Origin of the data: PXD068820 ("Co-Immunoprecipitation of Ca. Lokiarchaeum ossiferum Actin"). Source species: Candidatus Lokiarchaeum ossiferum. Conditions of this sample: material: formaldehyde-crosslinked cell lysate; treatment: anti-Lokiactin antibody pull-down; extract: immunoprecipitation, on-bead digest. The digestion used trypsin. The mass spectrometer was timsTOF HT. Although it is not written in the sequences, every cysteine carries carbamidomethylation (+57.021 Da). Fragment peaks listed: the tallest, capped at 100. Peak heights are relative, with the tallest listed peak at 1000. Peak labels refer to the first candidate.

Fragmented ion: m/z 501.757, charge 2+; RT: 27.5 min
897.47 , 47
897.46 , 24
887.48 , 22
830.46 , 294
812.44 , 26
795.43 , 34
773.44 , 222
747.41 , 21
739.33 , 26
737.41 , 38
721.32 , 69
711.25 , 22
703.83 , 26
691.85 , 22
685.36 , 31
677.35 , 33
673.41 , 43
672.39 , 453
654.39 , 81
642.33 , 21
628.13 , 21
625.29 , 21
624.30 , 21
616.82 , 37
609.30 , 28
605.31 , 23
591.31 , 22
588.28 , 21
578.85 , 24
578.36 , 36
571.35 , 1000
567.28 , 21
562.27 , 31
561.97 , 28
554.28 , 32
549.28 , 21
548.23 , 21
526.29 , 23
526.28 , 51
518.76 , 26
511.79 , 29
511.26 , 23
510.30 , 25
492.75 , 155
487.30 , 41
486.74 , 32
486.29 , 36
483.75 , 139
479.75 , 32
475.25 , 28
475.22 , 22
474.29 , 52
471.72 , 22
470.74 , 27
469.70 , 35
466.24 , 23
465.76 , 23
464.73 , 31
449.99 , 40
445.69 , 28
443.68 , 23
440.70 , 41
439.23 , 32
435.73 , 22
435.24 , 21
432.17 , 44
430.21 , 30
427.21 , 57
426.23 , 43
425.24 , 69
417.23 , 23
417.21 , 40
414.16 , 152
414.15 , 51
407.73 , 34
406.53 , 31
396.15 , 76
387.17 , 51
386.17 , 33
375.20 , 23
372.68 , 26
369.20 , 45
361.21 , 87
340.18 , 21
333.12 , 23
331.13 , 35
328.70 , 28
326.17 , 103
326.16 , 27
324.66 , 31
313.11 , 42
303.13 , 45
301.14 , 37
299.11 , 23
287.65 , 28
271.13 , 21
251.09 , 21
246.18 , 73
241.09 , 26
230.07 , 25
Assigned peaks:
246.18 → y2
361.21 → y3
474.29 → y4
571.35 → y5
672.39 → y6
773.44 → y7
830.46 → y8
887.48 → y9
331.13 → b4
432.17 → b5
654.39 → y6-H2O
812.44 → y8-H2O
435.24 → y9-H2O++
435.73 → y9-NH3++
313.11 → b4-H2O
414.16 → b5-H2O
624.30 → b7-H2O
739.33 → b8-H2O
303.13 → a4
492.75 → parent-H2O++
326.17 → int PLD
425.24 → int PLDV
427.21 → int TPLD
Top candidate: DGGTTPLDVK (99%)
Modifications: none
Chemical formula: C42H71N11O17
Calculated monoisotopic mass: 1001.5029 Da
Protein: Proline--tRNA ligase (proS, A0ABY6HV82)
Protein's organism: Candidatus Lokiarchaeum
Measured neutral mass: 1001.499 Da
Order not shown by the fragments: V9-K10